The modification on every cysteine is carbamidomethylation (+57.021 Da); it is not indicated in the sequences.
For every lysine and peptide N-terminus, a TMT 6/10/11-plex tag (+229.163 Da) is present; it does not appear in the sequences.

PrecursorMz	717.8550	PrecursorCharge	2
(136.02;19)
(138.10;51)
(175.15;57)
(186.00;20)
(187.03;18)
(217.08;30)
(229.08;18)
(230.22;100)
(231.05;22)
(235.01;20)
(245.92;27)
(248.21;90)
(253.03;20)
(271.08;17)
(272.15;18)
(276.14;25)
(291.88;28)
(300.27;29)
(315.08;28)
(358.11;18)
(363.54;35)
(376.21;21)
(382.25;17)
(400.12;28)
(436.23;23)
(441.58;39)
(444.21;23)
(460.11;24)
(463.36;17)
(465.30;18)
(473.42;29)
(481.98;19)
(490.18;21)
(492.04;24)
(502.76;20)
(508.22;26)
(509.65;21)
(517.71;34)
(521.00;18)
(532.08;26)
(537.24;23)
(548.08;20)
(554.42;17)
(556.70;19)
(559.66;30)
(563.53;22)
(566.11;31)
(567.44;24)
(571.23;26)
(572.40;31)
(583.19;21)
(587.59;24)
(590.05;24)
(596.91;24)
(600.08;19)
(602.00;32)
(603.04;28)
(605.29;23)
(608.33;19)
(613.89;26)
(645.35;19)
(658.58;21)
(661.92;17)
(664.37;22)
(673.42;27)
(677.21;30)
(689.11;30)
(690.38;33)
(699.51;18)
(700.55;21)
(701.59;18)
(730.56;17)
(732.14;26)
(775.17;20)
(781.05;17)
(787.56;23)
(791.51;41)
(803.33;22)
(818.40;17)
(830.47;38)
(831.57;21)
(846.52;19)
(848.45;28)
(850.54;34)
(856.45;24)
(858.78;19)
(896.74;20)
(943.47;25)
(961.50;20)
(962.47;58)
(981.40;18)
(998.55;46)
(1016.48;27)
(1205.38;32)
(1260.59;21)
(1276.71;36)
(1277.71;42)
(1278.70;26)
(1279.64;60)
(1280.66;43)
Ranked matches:
* GGENNEISETR, fairly high
Formula: C54[13C]4H96N17[15N]O24
Monoisotopic mass: 1433.6949 Da
Mass error: +0.4 ppm
Share of listed intensity explained: 13%
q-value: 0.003
From protein: Phosphatidylinositol N-acetylglucosaminyltransferase subunit A (PIGA, P37287)
Neutral mass: 1433.695 Da
Marked peaks: 175.15 = y1 | 276.14 = y2 | 605.29 = y5 | 848.45 = y7 | 962.47 = y8 | 481.98 = y8 2+ | 473.42 = b3 | 830.47 = b6 | 943.47 = b7 | 1260.59 = b10 | 831.57 = b6 13C

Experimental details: Species sampled: Homo sapiens. Proteins were proteolysed with trypsin. The peptide ions were fragmented by HCD; the mass spectrometer was Orbitrap Fusion. Expect fragment mass errors of up to 0.5 m/z.